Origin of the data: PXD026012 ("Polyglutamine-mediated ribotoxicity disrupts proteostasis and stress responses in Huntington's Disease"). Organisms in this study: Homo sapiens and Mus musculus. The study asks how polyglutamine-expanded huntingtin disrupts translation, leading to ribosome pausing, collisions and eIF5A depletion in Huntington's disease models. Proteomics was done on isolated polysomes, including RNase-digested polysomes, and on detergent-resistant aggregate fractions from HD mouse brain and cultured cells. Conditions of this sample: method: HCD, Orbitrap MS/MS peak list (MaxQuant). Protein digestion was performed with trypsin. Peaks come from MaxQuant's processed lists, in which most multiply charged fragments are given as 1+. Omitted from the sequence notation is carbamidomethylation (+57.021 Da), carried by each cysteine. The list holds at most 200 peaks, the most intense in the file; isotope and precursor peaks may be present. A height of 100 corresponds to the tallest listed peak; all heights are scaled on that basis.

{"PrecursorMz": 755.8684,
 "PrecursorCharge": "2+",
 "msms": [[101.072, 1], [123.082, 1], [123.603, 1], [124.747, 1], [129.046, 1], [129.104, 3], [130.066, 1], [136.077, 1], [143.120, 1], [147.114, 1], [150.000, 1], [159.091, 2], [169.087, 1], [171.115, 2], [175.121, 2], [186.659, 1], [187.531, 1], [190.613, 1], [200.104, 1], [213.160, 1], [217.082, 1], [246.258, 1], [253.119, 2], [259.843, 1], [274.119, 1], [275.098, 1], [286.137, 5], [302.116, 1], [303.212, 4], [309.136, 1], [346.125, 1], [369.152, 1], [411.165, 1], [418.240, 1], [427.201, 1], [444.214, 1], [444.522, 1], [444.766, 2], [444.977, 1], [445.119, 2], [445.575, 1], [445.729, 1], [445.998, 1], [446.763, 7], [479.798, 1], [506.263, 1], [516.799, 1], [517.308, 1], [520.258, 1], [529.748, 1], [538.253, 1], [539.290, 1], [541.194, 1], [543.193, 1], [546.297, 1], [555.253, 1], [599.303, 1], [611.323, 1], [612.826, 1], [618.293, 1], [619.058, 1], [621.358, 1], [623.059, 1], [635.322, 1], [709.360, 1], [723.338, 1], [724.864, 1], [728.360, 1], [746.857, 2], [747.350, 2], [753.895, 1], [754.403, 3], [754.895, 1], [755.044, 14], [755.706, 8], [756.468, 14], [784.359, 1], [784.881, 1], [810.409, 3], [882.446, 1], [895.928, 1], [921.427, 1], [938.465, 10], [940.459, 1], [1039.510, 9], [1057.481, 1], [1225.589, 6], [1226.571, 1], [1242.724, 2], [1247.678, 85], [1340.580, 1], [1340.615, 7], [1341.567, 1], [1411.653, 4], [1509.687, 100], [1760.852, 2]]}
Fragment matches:
175.121 → y1 +R
303.212 → y2 +K
418.240 → y3 +D
546.297 → y4 +Q
709.360 → y5 +Y
810.409 → y6 +T
938.465 → y8 +GA
1039.510 → y9 +T
520.258 → y9++
1225.589 → y10 +W
1340.615 → y11 +D
1411.653 → y12 +A
171.115 → b2 +VA
286.137 → b3 +D
555.253 → b5-H2O
784.359 → b8-H2O
143.120 → a2
746.857 → parent-H2O++
747.350 → parent-NH3++
101.072 → Imm-Q
136.077 → Imm-Y
159.091 → Imm-W
Assignment: VADWTGATYQDKR
Certainty: very strong
Alternatives: none in contention
Modifications: none
Elemental formula: C66H99N19O22
Monoisotopic mass: 1509.7212 Da
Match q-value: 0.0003
Precursor neutral mass: 1509.722 Da
Residues whose order the peaks leave open: G6-A7